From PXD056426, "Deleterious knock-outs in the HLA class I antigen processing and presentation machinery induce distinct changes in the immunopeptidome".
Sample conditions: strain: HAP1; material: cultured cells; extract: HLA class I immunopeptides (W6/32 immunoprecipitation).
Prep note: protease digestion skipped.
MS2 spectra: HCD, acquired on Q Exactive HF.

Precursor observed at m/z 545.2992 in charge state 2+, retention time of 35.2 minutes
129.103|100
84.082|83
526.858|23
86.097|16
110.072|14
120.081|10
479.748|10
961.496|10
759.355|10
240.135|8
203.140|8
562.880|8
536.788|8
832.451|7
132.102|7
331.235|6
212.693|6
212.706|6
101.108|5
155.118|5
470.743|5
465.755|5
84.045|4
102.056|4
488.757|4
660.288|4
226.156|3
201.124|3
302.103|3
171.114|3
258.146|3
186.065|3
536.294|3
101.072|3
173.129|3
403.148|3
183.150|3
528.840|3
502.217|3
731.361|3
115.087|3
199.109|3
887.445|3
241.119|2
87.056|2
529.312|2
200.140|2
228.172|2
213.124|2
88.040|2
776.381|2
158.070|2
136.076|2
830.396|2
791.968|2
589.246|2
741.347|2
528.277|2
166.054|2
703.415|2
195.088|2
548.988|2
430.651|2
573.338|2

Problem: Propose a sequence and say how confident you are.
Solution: KESEDAVKAL [strong, 90%]

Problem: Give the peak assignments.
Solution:
132.102 y1
203.140 y2
331.235 y3
832.451 y8
961.496 y9
258.146 b2
589.246 b5
660.288 b6
759.355 b7
887.445 b8
479.748 b9++
240.135 b2-H2O
241.119 b2-NH3
741.347 b7-H2O
470.743 b9-H2O++
101.108 a1
731.361 a7
536.294 parent-H2O++
536.788 parent-NH3++
403.148 int. SEDA
84.045 Imm-E-H2O
84.082 Imm-K-NH3
86.097 Imm-L/I
88.040 Imm-D
102.056 Imm-E

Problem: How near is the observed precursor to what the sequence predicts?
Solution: Referenced to the computed m/z of 545.2930, the error is +11.5 ppm.

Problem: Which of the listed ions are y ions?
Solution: y1, y2, y3, y8 and y9.

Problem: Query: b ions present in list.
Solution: b2, b5, b6, b7, b8 and b9.

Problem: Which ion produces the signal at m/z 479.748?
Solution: Ion: b9++. m/z: 479.748. Corresponds to the first 9 residues (KESEDAVKA), charge 2+.